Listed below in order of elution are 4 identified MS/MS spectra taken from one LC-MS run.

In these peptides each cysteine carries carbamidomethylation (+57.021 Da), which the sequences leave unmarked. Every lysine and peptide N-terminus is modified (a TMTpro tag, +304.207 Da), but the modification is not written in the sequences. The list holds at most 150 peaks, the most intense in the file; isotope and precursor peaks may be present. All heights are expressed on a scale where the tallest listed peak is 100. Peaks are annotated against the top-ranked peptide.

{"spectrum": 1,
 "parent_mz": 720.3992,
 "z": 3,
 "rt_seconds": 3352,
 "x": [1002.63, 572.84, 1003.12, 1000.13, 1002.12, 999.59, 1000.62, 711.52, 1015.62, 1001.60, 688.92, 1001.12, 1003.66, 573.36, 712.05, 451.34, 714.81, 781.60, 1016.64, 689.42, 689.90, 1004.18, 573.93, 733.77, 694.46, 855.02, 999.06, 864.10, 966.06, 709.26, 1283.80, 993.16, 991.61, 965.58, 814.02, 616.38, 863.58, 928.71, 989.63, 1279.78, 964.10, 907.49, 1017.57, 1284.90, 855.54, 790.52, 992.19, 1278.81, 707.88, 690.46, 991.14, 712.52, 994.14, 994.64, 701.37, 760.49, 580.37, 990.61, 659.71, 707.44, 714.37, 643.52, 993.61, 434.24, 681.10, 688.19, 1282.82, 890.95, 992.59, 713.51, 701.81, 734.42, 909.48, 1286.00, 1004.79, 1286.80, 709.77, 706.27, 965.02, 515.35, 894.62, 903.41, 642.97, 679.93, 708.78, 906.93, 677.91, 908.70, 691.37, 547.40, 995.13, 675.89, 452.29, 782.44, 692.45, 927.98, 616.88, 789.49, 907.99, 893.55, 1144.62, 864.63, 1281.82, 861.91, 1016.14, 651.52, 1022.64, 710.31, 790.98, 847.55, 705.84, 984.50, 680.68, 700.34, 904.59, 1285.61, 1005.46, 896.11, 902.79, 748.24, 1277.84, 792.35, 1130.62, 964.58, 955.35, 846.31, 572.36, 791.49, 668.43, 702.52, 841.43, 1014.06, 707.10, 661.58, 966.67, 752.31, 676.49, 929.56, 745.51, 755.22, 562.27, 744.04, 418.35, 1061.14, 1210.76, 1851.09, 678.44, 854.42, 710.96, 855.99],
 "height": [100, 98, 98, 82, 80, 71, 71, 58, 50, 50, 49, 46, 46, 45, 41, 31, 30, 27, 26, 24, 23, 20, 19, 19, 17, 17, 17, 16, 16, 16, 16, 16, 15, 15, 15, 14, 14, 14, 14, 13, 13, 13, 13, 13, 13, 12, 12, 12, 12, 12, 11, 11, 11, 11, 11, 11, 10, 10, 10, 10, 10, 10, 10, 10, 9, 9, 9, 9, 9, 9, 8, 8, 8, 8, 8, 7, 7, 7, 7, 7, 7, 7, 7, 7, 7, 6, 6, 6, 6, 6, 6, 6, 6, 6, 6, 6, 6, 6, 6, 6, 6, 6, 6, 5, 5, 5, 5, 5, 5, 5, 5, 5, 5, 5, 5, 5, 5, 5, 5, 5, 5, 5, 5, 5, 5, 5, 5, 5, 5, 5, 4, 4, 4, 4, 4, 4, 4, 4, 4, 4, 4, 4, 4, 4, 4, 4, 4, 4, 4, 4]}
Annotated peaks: 451.34 is y1 +K; 580.37 is y2 +E; 694.46 is y3 +N; 928.71 is y5 +FS; 1015.62 is y6 +S; 1130.62 is y7 +D; 863.58 is y9(2+) +YK; 434.24 is b1 +E; 1144.62 is b4 +YKD; 572.84 is b4(2+); 616.38 is b5(2+) +S; 733.77 is b7(2+) +FS; 790.52 is b8(2+) +N; 676.49 is y3-18; 681.10 is b6-18(2+); 781.60 is y4 or b8-18(2+); 714.81 is prec-18(3+); 452.29 is y1 13C; 929.56 is y5 13C
Peptide call: EYKDSFSNEK, probability 0.99
Modified residues: only the fixed ones
Molecular formula: C78[13C]21H154N16[15N]6O30

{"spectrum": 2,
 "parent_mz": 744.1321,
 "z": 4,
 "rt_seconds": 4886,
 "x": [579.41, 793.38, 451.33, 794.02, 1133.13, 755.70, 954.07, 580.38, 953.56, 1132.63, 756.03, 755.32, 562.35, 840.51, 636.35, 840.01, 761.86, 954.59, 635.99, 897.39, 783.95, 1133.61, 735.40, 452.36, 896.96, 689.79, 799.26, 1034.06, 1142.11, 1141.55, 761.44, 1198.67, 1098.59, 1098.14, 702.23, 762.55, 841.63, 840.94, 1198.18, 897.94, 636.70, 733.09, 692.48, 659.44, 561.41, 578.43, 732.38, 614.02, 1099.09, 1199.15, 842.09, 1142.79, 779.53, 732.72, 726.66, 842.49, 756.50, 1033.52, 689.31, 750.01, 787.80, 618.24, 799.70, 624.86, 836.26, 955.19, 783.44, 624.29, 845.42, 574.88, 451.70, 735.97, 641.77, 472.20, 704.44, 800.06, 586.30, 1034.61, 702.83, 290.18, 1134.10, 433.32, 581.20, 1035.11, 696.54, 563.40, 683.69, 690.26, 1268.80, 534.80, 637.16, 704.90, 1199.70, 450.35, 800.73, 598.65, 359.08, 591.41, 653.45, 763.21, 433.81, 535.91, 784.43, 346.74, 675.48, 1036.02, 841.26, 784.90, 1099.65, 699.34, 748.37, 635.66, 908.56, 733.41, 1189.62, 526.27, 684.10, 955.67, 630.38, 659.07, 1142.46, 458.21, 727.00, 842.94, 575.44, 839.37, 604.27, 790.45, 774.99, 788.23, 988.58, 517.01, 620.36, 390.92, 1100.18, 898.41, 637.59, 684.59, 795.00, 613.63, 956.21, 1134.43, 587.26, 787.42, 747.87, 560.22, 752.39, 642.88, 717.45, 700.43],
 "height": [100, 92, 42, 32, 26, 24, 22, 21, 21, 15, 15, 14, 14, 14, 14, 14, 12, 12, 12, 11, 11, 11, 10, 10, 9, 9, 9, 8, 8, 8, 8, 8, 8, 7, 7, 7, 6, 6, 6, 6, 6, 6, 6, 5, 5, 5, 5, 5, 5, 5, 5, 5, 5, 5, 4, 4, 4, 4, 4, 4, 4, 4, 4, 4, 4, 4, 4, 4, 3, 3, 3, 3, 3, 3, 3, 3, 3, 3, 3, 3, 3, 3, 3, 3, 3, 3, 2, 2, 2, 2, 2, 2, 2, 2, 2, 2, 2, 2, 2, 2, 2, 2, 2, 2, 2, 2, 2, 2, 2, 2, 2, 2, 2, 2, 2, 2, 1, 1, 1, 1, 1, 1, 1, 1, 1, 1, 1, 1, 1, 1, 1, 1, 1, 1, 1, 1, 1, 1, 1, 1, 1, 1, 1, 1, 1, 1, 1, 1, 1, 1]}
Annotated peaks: 451.33 is y1 +K; 579.41 is y2 +Q; 692.48 is y3 +L; 779.53 is y4 +S; 756.03 is y17(3+); 840.01 is b13(2+); 897.39 is b14(2+) +N; 953.56 is b15(2+) +L; 1033.52 is b16(2+) +C; 1098.14 is b17(2+) +E; 1141.55 is b18(2+) +S; 1198.18 is b19(2+) +L; 562.35 is y2-17; 761.44 is y4-18; 1132.63 is b18-18(2+); 563.40 is y2-17 13C; 580.38 is y2 13C
Peptide call: GEMSRPGEVCSALNLCESLQK, probability 0.99
Modified residues: only the fixed ones
Molecular formula: C111[13C]14H211N31[15N]4O41S3

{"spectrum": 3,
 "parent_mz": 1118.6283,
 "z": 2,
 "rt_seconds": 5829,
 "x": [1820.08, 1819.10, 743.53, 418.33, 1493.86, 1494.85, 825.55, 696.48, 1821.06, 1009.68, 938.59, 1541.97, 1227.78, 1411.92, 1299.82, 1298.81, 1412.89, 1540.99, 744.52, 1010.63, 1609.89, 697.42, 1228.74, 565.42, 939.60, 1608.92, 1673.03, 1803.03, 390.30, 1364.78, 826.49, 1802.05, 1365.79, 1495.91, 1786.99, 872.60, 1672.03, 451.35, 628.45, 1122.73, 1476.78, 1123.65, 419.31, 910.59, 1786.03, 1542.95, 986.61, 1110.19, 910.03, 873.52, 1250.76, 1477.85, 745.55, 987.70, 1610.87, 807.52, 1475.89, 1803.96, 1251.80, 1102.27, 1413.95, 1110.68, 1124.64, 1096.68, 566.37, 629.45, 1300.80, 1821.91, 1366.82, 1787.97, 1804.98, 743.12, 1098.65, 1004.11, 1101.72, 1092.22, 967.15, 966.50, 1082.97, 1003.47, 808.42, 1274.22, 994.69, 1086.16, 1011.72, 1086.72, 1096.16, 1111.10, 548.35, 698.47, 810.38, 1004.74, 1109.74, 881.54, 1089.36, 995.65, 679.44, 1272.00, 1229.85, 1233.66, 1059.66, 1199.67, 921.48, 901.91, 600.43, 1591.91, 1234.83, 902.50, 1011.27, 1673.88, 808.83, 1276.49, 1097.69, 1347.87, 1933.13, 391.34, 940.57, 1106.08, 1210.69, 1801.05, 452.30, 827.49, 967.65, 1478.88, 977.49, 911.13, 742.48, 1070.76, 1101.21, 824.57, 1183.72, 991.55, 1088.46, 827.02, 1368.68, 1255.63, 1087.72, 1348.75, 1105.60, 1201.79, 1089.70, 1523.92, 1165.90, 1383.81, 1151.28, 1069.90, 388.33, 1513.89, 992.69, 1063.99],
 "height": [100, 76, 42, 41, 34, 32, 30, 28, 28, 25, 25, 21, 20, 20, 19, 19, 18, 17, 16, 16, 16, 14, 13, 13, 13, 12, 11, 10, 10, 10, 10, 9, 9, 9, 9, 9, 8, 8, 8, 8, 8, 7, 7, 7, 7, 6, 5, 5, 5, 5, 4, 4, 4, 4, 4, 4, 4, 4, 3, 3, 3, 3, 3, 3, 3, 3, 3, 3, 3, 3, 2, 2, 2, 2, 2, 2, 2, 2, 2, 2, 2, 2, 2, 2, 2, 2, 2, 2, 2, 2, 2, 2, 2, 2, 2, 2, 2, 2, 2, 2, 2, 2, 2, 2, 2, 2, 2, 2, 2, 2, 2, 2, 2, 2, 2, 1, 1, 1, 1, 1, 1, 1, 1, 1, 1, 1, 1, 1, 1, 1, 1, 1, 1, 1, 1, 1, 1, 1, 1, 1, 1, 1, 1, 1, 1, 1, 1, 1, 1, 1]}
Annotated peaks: 451.35 is y1 +K; 565.42 is y2 +N; 696.48 is y3 +M; 825.55 is y4 +E; 938.59 is y5 +L; 1009.68 is y6 +A; 1122.73 is y7 +L; 1250.76 is y8 +Q; 1364.78 is y9 +N; 1493.86 is y10 +E; 1608.92 is y11 +D; 1819.10 is y13 +PI; 910.03 is y13(2+); 418.33 is b1 +L; 628.45 is b3 +PI; 743.53 is b4 +D; 872.60 is b5 +E; 986.61 is b6 +N; 1227.78 is b8 +QL; 1298.81 is b9 +A; 1411.92 is b10 +L; 1540.99 is b11 +E; 1672.03 is b12 +M; 1786.03 is b13 +N; 807.52 is y4-18; 1475.89 is y10-18; 1476.78 is y10-17; 1802.05 is y13-17; 1096.68 is b7-18; 390.30 is a1; 419.31 is b1 13C; 452.30 is y1 13C; 566.37 is y2 13C; 629.45 is b3 13C; 697.42 is y3 13C; 744.52 is b4 13C; 826.49 is y4 13C; 873.52 is b5 13C; 939.60 is y5 13C; 987.70 is b6 13C; 1010.63 is y6 13C; 1228.74 is b8 13C; 1251.80 is y8 13C; 1299.82 is b9 13C; 1365.79 is y9 13C; 1412.89 is b10 13C; 1477.85 is y10-17 13C; 1494.85 is y10 13C; 1673.03 is b12 13C; 1786.99 is b13 13C; 1803.03 is y13-17 13C; 1820.08 is y13 13C
Peptide call: LPIDENQLALEMNK, probability 0.99
Modified residues: only the fixed ones
Molecular formula: C86[13C]14H168N20[15N]4O30S

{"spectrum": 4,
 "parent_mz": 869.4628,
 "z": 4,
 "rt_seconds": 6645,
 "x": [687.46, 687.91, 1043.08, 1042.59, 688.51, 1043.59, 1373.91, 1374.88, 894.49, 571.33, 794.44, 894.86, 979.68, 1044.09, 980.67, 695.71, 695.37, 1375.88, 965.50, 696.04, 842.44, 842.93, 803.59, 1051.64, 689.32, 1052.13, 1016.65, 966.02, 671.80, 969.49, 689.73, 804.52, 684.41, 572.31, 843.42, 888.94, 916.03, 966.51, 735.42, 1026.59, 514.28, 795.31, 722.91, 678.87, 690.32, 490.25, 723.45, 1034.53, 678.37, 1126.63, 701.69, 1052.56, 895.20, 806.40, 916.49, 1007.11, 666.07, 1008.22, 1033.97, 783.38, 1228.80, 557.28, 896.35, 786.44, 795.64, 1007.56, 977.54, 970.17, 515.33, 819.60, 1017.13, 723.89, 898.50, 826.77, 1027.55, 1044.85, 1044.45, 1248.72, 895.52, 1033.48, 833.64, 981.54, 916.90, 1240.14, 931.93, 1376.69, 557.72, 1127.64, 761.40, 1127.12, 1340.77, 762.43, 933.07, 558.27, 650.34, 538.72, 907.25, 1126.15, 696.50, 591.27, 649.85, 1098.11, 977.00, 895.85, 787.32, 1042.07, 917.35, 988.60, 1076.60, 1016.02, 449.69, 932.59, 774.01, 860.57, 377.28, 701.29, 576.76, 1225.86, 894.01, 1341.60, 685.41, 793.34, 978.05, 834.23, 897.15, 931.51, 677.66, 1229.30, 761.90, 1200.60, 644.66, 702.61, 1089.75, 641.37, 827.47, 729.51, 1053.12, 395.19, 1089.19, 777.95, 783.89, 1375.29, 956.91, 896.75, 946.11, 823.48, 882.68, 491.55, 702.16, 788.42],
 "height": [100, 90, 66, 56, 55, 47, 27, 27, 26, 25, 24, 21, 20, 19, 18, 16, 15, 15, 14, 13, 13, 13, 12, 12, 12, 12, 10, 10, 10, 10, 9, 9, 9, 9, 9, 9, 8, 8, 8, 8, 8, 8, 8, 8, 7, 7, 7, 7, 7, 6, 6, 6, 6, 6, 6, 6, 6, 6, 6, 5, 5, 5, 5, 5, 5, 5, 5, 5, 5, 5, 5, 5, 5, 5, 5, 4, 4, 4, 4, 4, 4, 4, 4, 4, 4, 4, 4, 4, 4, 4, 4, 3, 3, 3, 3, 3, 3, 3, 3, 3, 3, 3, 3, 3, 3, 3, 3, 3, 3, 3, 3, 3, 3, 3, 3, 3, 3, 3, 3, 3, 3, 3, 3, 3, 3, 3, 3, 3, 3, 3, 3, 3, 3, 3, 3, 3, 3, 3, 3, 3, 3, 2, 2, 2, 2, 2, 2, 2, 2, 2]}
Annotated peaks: 514.28 is y4; 571.33 is y5 +G; 684.41 is y6 +I; 882.68 is y8 +VV; 979.68 is y9 +P; 1373.91 is y13; 687.46 is y13(2+); 735.42 is b4; 898.50 is b5 +Y; 1026.59 is b6 +Q; 965.50 is b15(2+); 1042.59 is b17-18(2+); 1051.64 is b17(2+) or y20-18(2+); 572.31 is y5 13C; 685.41 is y6 13C; 1027.55 is b6 13C; 1374.88 is y13 13C
Peptide call: ATEEYQSGQGTQVFVTAPPSLPVVIGPLER, probability 0.90
Modified residues: only the fixed ones
Molecular formula: C150[13C]7H249N37[15N]2O49

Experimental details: The biological source of the sample is Macaca mulatta. Adult male rhesus macaques consumed daily THC edibles with stepwise dose increases, then stopped THC; each animal served as its own control. Seminal fluid was sampled before THC, at moderate and heavy THC doses, and after discontinuation, and compared by TMT quantitative proteomics. Conditions of this sample: run type: fraction series; material: seminal fluid; mixed conditions: pre-THC, moderate THC, heavy THC and post-discontinuation samples plus pooled reference. Digest: trypsin. The measurements were made on Orbitrap Fusion. Fragment tolerance: 0.5 m/z.